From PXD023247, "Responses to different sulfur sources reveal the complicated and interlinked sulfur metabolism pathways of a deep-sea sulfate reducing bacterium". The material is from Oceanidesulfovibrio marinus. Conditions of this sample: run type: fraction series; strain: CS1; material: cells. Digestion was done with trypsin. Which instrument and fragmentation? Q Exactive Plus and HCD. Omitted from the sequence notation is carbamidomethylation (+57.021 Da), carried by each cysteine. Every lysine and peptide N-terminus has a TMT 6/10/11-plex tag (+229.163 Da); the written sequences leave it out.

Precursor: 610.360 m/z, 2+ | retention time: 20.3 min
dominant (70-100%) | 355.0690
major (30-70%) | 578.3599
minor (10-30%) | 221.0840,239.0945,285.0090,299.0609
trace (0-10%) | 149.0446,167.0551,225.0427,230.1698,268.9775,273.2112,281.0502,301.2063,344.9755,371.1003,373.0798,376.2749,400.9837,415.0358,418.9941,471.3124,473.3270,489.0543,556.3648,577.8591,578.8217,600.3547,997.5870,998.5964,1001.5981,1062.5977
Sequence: AGLEM[+15.9949]PK [90%]
PTMs: oxidation on M5 | Bond coverage: 5 of 6 | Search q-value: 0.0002 | Precursor neutral mass: 1218.705 Da | Residues the ladder does not order: G2-L3
Assigned peaks: 578.3599 = precursor-CH4SO 2+, 230.1698 = intact tag, 473.3270 = y2, 600.3547 = b4, 376.2749 = y1, 471.3124 = b3, 556.3648 = y3-CH4SO, 301.2063 = b1, 273.2112 = a1